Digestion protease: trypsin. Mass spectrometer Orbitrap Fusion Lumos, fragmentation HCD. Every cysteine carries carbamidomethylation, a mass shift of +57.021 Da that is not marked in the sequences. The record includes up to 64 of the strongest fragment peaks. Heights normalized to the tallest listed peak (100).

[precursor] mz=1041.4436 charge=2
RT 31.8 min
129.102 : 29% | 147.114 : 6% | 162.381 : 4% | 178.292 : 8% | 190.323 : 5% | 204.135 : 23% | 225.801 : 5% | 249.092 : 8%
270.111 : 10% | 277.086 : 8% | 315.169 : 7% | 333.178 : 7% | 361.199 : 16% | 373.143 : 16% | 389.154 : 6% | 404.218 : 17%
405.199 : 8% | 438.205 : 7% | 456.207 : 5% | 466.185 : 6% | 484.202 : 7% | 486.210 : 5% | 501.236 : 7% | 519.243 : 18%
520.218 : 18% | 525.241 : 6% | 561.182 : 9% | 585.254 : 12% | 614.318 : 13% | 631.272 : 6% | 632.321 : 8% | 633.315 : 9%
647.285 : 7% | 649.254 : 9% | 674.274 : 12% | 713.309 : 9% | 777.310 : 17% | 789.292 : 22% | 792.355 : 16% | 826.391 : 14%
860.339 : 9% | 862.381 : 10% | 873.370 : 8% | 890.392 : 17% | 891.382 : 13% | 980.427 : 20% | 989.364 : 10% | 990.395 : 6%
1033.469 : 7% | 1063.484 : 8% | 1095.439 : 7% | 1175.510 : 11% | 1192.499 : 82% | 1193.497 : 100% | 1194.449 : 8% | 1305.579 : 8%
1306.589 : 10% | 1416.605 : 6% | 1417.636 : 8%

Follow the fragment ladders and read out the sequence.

From precursor m/z 1041.4436 and charge 2+, the neutral mass comes to 2080.873 Da.

Series: y; read from: C-terminus; start: water plus a proton (19.018):
y1 147.114: +128.096 = K
y2 204.135: +57.021 = G
y3 333.178: +129.043 = E
y4 404.218: +71.040 = A
y5 519.243: +115.025 = D
y6 632.321: +113.078 = L/I
y7 792.355: +160.034 = C(+57.02)
y9 980.427: +188.072 = perhaps G + M, or S + T (order unknown)
y10 1095.439: +115.012 = D
y11 1192.499: +97.060 = P
y12 1305.579: +113.080 = L/I
Last y -> MH+ (whole peptide): 776.30 = unidentified residues

b-ion ladder, read starting at the N-terminus, from a single proton (1.007):
b2 277.086: +276.079 = perhaps E + M(+15.99) (order unknown)
b 649.254: +372.168 = possibly W + W
b 777.310: +128.056 = Q
b 890.392: +113.082 = L/I

What the steps support is [276.079][372.168]QLPD[188.072]CLDAEGK; they leave the rest open. Mass does not tell L from I, so L stands for either.

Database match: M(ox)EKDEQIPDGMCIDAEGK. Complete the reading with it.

M(ox)E weighs 276.078, for the gap of 276.079.
KDE weighs 372.164, for the gap of 372.168.
GM weighs 188.062, for the gap of 188.072.
Total: 2080.875 Da calculated, 2080.873 Da from the precursor.

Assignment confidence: almost certain
Identified fragments: 129.102 is y1-H2O; 147.114 is y1; 204.135 is y2; 249.092 is a2; 270.111 is int PDG; 277.086 is b2; 315.169 is y3-H2O; 333.178 is y3; 404.218 is y4; 456.207 is b4-CH4SO; 501.236 is y5-H2O; 519.243 is y5; 561.182 is int PDGMC; 585.254 is b5-CH4SO; 614.318 is y6-H2O; 632.321 is y6; 649.254 is b5; 713.309 is b6-CH4SO; 777.310 is b6; 792.355 is y7; 826.391 is b7-CH4SO; 873.370 is b7-NH3; 890.392 is b7; 980.427 is y9; 1095.439 is y10; 1192.499 is y11; 1193.497 is y11 13C; 1305.579 is y12; 1306.589 is y12 13C; 1416.605 is y13-NH3